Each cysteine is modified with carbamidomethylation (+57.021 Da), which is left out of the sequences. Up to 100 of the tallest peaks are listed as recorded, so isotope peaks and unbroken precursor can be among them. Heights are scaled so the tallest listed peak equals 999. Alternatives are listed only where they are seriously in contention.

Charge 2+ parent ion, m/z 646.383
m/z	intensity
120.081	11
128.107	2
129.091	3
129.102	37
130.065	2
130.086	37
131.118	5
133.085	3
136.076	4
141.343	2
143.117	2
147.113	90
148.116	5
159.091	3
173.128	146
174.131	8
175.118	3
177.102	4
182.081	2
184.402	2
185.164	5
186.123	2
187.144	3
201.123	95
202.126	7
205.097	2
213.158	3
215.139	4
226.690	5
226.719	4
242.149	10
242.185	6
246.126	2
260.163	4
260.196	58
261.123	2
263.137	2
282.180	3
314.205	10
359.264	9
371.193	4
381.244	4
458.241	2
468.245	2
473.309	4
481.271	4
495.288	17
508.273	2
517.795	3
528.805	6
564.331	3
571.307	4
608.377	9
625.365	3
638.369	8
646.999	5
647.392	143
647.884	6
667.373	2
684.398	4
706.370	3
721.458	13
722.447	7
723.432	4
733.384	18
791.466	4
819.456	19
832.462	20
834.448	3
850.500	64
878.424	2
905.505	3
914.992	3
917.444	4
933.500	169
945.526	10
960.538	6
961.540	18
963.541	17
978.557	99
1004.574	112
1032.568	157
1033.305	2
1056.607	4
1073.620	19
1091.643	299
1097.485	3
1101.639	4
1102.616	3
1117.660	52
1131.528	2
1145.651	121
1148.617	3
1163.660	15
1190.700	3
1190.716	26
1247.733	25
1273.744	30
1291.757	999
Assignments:
147.113: y1
260.196: y2
359.264: y3
473.309: y4
850.500: y7
978.557: y8
1091.643: y9
1190.716: y10
201.123: b2
314.205: b3
706.370: b6
819.456: b7
933.500: b8
1032.568: b9
1145.651: b10
129.102: y1-H2O
130.086: y1-NH3
242.185: y2-H2O
961.540: y8-NH3
481.271: y8-NH3++
173.128: a2
791.466: a7
905.505: a8
1004.574: a9
1117.660: a10
1291.757: precursor
185.164: internal-VL-CO
213.158: internal-VL
242.149: internal-LQ
148.116: y1 M+1
174.131: a2 M+1
202.126: b2 M+1
ID: TVLQELINVLK + a sodium ion in place of a proton (+21.982 Da) (site open) - fairly high
Source protein: Kinesin-like protein KIF11 (KIF11, P52732) | Taxon: Homo sapiens | Observed mass: 1290.751 Da

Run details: The material is from Homo sapiens. Protein cleavage by trypsin. Recorded on Orbitrap Exploris 480. Multiply charged fragments may be listed at their singly charged m/z, since the data were charge-deconvoluted.